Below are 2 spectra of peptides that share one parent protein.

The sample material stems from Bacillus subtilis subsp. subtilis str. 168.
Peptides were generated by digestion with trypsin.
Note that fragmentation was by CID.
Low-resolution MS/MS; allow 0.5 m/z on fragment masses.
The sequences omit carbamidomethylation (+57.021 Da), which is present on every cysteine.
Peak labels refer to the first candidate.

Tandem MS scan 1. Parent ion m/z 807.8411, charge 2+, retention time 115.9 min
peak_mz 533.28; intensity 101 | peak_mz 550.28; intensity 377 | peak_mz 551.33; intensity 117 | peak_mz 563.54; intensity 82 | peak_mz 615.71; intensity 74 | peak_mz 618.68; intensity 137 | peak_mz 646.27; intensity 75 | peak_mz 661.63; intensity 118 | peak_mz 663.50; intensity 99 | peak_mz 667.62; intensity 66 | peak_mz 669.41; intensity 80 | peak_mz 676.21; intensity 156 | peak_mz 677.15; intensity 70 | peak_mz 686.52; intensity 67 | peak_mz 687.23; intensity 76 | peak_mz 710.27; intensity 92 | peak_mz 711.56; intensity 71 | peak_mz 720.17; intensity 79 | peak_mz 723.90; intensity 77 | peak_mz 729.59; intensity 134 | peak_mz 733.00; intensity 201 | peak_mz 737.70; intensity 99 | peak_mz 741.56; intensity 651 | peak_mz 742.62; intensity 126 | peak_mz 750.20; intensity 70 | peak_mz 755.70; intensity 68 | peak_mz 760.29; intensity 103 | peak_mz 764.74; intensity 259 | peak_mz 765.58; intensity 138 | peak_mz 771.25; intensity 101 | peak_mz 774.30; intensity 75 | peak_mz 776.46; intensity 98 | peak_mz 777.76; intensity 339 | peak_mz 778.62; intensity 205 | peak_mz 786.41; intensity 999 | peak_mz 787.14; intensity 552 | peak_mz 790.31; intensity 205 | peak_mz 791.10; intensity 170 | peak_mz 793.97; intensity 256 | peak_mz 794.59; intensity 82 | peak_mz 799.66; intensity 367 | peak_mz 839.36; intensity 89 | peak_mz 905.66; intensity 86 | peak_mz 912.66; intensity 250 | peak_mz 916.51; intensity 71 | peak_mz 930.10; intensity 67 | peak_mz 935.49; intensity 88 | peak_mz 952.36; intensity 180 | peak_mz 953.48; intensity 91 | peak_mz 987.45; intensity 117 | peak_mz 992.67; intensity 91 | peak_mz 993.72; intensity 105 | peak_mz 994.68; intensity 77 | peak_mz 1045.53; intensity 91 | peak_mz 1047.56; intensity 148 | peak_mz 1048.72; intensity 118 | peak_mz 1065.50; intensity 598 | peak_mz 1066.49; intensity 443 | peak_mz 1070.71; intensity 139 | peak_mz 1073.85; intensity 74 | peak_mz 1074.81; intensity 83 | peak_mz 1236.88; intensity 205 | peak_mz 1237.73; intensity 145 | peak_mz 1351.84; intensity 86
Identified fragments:
| m/z | ion |
|---|---|
| 550.28 | y_4 |
| 663.50 | y_5 +I |
| 776.46 | y_6 +L |
| 905.66 | y_7 +E |
| 710.27 | b_6 |
| 839.36 | b_7 +E |
| 952.36 | b_8 +L |
| 1065.50 | b_9 +I |
| 741.56 | b_12^2 +K[+43.0058]NM |
| 533.28 | y_4-NH3 |
| 646.27 | y_5-NH3 |
| 1047.56 | b_9-H2O |
| 551.33 | y_4 isotope |
| 953.48 | b_8 isotope |
| 1048.72 | b_9-H2O isotope |
| 1066.49 | b_9 isotope |
Top hit: CSEFGEELIK[+43.0058]NMD
Confidence in the match: highly likely, 90%

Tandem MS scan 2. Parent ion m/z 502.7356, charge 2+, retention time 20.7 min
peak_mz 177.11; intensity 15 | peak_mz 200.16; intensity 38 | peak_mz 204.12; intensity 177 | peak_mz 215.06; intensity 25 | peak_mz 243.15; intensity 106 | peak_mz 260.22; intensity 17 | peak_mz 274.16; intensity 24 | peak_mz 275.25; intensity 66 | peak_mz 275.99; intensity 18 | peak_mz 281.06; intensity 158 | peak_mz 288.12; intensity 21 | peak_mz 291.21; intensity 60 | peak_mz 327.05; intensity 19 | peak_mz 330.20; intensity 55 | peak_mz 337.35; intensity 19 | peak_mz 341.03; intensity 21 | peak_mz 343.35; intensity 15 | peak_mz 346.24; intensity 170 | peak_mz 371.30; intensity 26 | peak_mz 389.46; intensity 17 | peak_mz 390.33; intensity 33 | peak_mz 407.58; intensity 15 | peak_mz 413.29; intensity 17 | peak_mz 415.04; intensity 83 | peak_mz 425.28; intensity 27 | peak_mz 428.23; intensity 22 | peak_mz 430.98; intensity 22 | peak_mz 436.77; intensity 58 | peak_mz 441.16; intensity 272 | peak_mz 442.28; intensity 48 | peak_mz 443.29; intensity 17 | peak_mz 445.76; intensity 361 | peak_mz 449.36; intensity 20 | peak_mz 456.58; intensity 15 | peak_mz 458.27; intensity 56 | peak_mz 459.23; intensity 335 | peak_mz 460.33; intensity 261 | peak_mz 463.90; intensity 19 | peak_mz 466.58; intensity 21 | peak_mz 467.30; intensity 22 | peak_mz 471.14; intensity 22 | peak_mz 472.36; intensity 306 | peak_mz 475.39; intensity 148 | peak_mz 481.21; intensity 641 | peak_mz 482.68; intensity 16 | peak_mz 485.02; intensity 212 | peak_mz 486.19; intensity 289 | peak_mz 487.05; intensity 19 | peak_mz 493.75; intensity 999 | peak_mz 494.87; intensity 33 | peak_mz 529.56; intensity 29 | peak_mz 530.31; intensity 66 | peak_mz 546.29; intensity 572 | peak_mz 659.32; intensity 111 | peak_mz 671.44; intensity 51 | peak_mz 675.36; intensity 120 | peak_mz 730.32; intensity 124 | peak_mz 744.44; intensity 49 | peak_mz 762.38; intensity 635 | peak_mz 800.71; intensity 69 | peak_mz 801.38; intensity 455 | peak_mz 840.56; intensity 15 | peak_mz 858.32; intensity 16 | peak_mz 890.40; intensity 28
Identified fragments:
| m/z | ion |
|---|---|
| 204.12 | y_2 +GK |
| 275.25 | y_3 +A |
| 346.24 | y_4 +A |
| 475.39 | y_5 +E |
| 546.29 | y_6 +A |
| 675.36 | y_7 +E |
| 762.38 | y_8 +S |
| 890.40 | y_9 +Q |
| 445.76 | y_9^2 |
| 243.15 | b_2 +[+43.0058]-AQ |
| 330.20 | b_3 +S |
| 459.23 | b_4 +E |
| 530.31 | b_5 +A |
| 659.32 | b_6 +E |
| 730.32 | b_7 +A |
| 801.38 | b_8 +A |
| 458.27 | y_5-NH3 |
| 744.44 | y_8-H2O |
| 441.16 | b_4-H2O |
| 215.06 | a_2 |
| 493.75 | precursor-H2O^2 |
Top hit: [+43.0058]-AQSEAEAAGK
Confidence in the match: highly likely, 90%

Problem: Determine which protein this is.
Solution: Isocitrate dehydrogenase [NADP] (icd, P39126).

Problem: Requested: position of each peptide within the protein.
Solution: AQSEAEAAGK (269-278), CSEFGEELIKNMD (411-423).

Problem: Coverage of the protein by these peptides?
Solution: The sequence coverage is 23 of 423 residues, equal to 5%.